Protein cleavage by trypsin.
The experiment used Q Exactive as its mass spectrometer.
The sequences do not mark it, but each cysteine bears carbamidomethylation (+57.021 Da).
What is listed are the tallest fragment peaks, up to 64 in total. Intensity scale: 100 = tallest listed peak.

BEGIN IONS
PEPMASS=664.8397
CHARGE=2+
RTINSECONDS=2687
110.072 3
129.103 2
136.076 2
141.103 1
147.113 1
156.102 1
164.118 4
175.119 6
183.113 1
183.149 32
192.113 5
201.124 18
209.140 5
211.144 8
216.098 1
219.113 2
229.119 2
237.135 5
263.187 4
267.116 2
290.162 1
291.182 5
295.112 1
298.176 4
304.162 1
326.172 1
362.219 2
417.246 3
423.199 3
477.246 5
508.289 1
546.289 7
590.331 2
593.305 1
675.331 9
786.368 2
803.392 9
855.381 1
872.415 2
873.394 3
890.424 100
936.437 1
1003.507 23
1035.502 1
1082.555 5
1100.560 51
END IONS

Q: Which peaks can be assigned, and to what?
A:
175.119	y1
304.162	y2
417.246	y3
546.289	y4
675.331	y5
803.392	y6
890.424	y7
1003.507	y8
1100.560	y9
229.119	b2
326.172	b3
786.368	y6-NH3
872.415	y7-H2O
873.394	y7-NH3
1082.555	y9-H2O
201.124	a2
298.176	a3
183.149	internal IP-CO
211.144	internal IP
216.098	internal SQ

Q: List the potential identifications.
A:
  DIPISQEEIER: 99%